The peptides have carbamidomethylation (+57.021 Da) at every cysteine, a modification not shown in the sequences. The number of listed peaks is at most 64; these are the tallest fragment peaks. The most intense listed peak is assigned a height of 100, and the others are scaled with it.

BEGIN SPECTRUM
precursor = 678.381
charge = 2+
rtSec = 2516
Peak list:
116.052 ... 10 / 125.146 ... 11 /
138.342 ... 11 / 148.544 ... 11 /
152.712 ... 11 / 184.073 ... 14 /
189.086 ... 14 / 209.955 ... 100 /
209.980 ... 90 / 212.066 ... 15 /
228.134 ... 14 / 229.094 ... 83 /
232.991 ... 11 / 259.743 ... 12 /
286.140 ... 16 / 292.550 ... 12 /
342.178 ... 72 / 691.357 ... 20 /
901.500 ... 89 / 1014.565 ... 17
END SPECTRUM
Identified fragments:
901.500,y8
1014.565,y9
228.134,b3
342.178,b5
Ranked matches:
1) GIGGGIELTISPNK | 60%
2) another sequence or form | 40%

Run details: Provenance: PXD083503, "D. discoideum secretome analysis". Sampled organism(s): Dictyostelium discoideum. The study asks which proteins starved Dictyostelium discoideum amoebae secrete, to list candidate bacteriolytic effectors acting against Pseudomonas aeruginosa. Secreted proteins from a cell-free supernatant of starved cells were identified by LC-MS/MS in a single run. The sample: material: culture supernatant (secretome); treatment: starvation; time: 6 h; medium: phosphate buffer-sorbitol with 100 µM CaCl2. Peptides were generated by digestion with trypsin. Tandem mass spectra were obtained on Q Exactive.